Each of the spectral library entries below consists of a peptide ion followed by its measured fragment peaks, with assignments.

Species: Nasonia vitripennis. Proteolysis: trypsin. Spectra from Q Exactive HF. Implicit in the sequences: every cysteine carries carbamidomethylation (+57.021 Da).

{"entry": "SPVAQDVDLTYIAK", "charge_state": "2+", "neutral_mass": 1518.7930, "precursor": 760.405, "data": [[129.10, 24, "y1-H2O+"], [130.09, 13, "y1-NH3+"], [136.08, 25, "immonium Y"], [147.11, 20, "y1+"], [157.10, 64, "a2+"], [169.13, 28, "int PV-CO"], [171.11, 12, "int VA"], [185.09, 91, "b2+"], [197.13, 18, "int PV"], [218.15, 29, "y2+"], [266.15, 34, "b3-H2O+"], [268.16, 19, "int PVA"], [284.16, 85, "b3+"], [327.20, 10, "a4+"], [331.23, 19, "y3+"], [355.20, 54, "b4+"], [372.22, 10], [483.25, 13, "b5+"], [494.30, 27, "y4+"], [554.85, 7], [595.35, 21, "y5+"], [598.28, 10, "b6+"], [689.31, 9], [708.43, 20, "y6+"], [716.88, 19, "y13++"], [725.35, 7], [755.47, 17], [812.37, 7, "b8+"], [823.45, 30, "y7+"], [911.57, 7], [922.52, 29, "y8+"], [1008.50, 10, "b10-H2O+"], [1019.51, 10], [1037.55, 60, "y9+"], [1147.60, 7, "y10-H2O+"], [1148.58, 24, "y10-NH3+"], [1165.61, 45, "y10+"], [1236.65, 100, "y11+"], [1238.66, 16], [1335.72, 27, "y12+"]]}
Conf.: 0.99

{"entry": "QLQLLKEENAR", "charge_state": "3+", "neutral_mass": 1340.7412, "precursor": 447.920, "data": [[101.07, 13, "a1+"], [102.06, 11, "immonium E"], [110.07, 16], [120.08, 33], [129.10, 64], [130.09, 11], [136.08, 100], [147.11, 23], [157.13, 8], [175.12, 18, "y1+"], [197.13, 34], [199.18, 8], [214.15, 9, "a2+"], [215.14, 11], [221.09, 12], [225.12, 8, "b2-NH3+"], [242.15, 7, "b2+"], [260.20, 8], [265.12, 14], [288.20, 7], [352.20, 9, "b3-H2O+"], [353.18, 17, "b3-NH3+"], [360.20, 7, "y3+"], [362.02, 8], [373.69, 14, "y6++"], [430.24, 11, "y7++"], [441.92, 12, "prec-H2O+++"], [442.25, 13, "prec-NH3+++"], [465.28, 9, "b4-H2O+"], [486.78, 7, "y8++"], [489.24, 14, "y4+"], [542.29, 17, "y9-NH3++"], [559.29, 14], [618.28, 32, "y5+"], [651.32, 8], [679.31, 9], [730.35, 14], [742.40, 9], [746.38, 16, "y6+"], [753.44, 9]]}
Conf.: 0.99

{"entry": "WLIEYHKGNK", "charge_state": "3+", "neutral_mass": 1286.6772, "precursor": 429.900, "data": [[102.06, 9, "immonium E"], [110.07, 16, "immonium H"], [120.08, 35], [129.10, 100, "y1-H2O+"], [130.09, 17, "y1-NH3+"], [132.08, 18], [136.08, 25, "immonium Y"], [143.12, 9], [147.11, 32, "y1+"], [157.13, 11], [159.09, 43, "immonium W"], [170.06, 54], [173.13, 13], [175.12, 12], [197.13, 10], [199.18, 67], [201.12, 13], [215.14, 24], [219.15, 12], [227.17, 24], [243.13, 13], [255.15, 19], [258.14, 15], [260.20, 18], [272.17, 21, "a2+"], [318.18, 10, "y3+"], [359.03, 23], [420.76, 14], [446.27, 10, "y4+"], [494.76, 22, "y8++"], [530.33, 12], [551.30, 11, "y9++"], [583.33, 9, "y5+"], [586.35, 9], [617.36, 31], [631.38, 50], [730.45, 20], [744.44, 22], [746.40, 15, "y6+"], [875.43, 18, "y7+"]]}
Conf.: 0.99